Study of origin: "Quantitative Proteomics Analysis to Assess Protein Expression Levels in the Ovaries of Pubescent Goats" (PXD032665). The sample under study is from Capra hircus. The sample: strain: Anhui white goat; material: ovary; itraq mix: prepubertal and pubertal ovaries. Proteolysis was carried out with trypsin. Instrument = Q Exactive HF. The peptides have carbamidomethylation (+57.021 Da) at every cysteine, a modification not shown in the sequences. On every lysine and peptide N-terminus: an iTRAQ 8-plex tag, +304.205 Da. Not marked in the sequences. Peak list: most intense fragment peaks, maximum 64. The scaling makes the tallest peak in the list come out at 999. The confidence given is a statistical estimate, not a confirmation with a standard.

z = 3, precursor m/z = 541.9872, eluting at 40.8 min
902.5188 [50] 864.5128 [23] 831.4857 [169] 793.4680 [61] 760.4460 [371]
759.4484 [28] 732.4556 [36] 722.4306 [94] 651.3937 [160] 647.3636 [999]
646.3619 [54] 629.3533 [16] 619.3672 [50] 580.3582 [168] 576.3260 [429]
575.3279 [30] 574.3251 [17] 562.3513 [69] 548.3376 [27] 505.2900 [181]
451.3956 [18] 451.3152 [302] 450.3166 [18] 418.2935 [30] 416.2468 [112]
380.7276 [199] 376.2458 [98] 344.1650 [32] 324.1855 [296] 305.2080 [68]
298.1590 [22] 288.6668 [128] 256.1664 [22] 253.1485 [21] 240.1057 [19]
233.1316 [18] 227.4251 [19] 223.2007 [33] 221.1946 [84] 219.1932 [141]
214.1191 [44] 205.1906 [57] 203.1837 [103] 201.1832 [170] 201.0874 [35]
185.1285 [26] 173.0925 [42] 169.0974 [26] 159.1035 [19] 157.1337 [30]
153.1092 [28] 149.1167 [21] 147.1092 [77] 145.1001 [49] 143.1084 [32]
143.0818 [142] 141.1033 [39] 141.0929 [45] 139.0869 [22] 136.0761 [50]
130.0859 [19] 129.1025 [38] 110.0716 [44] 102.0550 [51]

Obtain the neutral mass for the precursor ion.
Neutral mass = 3 × (m/z − 1.00728) = 1622.940 Da.

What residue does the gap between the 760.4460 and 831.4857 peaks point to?
gap=71.0397; residue=alanine (A); residue mass=71.0371

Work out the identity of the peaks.
  451.3152 y1
  580.3582 y2
  651.3937 y3
  722.4306 y4
  793.4680 y5
  376.2458 b1
  505.2900 b2
  576.3260 b3
  647.3636 b4
  760.4460 b5
  831.4857 b6
  902.5188 b7
  562.3513 y2-H2O
  629.3533 b4-H2O
  619.3672 a4
  732.4556 a5
  143.0818 int AA
  157.1337 int AL-CO
  173.0925 int EA-CO
  185.1285 int AL
  201.0874 int EA
  214.1191 int AAA
  256.1664 int AAL
  102.0550 E immonium
  305.2080 cleaved tag

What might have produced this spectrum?
AEAALAAAAEK
Estimated probability: 0.99